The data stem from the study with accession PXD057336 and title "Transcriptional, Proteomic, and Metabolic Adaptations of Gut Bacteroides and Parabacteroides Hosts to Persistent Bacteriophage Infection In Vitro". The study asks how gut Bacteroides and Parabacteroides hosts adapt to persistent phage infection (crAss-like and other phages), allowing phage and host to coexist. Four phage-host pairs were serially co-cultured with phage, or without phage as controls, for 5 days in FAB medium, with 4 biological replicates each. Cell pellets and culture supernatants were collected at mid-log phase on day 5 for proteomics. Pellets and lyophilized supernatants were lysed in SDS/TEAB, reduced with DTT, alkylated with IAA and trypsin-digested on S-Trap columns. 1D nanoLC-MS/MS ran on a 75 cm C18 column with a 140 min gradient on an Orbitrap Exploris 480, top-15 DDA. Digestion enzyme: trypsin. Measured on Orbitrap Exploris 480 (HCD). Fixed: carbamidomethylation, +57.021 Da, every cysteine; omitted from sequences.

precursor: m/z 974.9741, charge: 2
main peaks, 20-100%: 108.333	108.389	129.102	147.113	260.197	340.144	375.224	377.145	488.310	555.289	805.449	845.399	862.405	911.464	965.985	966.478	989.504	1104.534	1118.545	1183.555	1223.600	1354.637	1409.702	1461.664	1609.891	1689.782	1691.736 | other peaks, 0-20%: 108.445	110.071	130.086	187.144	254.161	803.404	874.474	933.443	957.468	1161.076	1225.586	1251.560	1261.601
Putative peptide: RPSVDTFSVENNDLDIK (90%)
Molecular formula: C83H133N23O31; Calculated mass: 1947.9538 Da; Precursor error: -10.3 ppm; Share of listed intensity explained: 51%; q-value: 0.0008; Protein: Phenylalanine--tRNA ligase beta subunit (pheT, A0A6N2S8Z9); Observed mass: 1947.934 Da; Order not fixed by the main ion series: R1-P2, S3-D5, T6-F7, S8-V9, N11-D13
Annotated peaks:
| m/z | ion |
|---|---|
| 129.102 | y1-H2O |
| 130.086 | y1-NH3 |
| 147.113 | y1 |
| 254.161 | b2 |
| 260.197 | y2 |
| 375.224 | y3 |
| 488.310 | y4 |
| 555.289 | b5 |
| 803.404 | b7 |
| 965.985 | prec-H2O²⁺ |
| 966.478 | prec-NH3²⁺ |
| 989.504 | b9 |
| 1118.545 | b10 |
| 1461.664 | b13 |
| 1689.782 | b15 |